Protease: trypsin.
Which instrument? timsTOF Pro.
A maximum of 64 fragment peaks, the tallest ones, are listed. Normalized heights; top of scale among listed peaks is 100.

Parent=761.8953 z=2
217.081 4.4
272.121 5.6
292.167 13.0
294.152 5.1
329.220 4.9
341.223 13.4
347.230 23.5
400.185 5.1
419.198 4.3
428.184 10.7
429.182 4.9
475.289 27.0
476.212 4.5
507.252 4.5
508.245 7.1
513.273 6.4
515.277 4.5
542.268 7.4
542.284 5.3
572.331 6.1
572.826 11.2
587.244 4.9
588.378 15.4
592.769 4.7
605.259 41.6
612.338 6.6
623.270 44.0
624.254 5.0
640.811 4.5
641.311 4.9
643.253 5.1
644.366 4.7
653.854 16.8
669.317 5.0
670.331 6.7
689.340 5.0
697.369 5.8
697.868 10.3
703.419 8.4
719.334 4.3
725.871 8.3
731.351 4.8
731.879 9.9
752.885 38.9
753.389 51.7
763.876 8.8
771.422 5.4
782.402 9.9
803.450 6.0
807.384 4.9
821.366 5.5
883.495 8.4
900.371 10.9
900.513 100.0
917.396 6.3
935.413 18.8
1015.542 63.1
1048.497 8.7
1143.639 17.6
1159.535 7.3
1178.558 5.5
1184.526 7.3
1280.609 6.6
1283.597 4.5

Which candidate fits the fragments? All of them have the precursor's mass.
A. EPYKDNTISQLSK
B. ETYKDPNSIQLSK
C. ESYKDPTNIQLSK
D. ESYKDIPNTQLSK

Choose C, ESYKDPTNIQLSK. Series b and y, matched ions: 4 for A, 6 for B, 15 for C and 12 for D.

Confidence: very high
Assigned peaks: [(217.08, "b2"), (292.17, "YK internal"), (329.22, "y3-18"), (347.23, "y3"), (475.29, "y4"), (508.25, "b4"), (572.33, "y10(2+)"), (588.38, "y5"), (605.26, "b5-18"), (623.27, "b5"), (653.85, "y11(2+)"), (697.37, "y12(2+)"), (752.89, "parent-18(2+)"), (753.39, "parent-17(2+)"), (821.37, "b7"), (883.50, "y8-17"), (900.51, "y8"), (917.40, "b8-18"), (935.41, "b8"), (1015.54, "y9"), (1048.50, "b9"), (1143.64, "y10"), (1159.54, "b10-17")]